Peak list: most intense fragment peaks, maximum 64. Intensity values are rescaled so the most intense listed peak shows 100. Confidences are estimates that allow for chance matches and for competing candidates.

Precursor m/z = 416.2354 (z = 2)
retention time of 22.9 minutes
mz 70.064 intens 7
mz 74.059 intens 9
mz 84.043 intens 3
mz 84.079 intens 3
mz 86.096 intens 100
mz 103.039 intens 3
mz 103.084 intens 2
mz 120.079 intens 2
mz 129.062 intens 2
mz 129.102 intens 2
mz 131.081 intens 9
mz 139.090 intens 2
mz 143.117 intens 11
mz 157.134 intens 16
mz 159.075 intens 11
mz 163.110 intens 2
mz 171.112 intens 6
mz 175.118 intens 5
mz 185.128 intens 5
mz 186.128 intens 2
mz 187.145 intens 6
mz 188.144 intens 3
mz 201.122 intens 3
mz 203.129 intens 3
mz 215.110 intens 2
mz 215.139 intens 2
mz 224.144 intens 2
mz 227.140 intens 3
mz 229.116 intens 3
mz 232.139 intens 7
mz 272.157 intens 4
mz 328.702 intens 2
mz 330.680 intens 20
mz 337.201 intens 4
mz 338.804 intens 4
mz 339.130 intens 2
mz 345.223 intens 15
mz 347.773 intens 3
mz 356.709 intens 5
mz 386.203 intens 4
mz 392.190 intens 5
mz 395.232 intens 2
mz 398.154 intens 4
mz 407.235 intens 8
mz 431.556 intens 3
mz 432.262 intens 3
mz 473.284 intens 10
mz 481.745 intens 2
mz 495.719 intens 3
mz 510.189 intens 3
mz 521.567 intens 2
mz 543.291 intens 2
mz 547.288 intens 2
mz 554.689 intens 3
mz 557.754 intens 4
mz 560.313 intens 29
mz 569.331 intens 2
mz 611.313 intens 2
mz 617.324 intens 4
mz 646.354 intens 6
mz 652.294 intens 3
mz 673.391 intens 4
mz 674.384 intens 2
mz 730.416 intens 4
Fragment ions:
86.096 imm. L/I
560.313 y5
345.223 y3
143.117 GL-CO internal
159.075 b2
473.284 y4
131.081 a2
74.059 a1
232.139 y2
171.112 GL internal
356.709 y7-H2O²⁺
175.118 y1
673.391 y6
272.157 b3
730.416 y7
337.201 y6²⁺
386.203 GLSQ internal
84.043 imm. Q-NH3
201.122 LS internal
215.110 y2-NH3
543.291 y5-NH3
Assignment: TGLSQLGR
Conf.: confident, 99%
Modifications: none
Chemical formula: C34H62N12O12
Theoretical neutral mass: 830.4610 Da
Precursor mass error: -5.7 ppm
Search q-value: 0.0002
From protein: Phosphoenolpyruvate carboxykinase, cytosolic [GTP] (PCK1, P35558)
Precursor neutral mass: 830.456 Da

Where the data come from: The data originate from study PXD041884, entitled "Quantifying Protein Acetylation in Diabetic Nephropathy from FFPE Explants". The origin of the sample is Homo sapiens. The sample: material: kidney explant tissue (formalin-fixed paraffin-embedded); clinical group: diabetic kidney disease. The peptides come from proteins digested with trypsin. Instrument: 6550 iFunnel Q-TOF LC/MS; fragmentation: CID.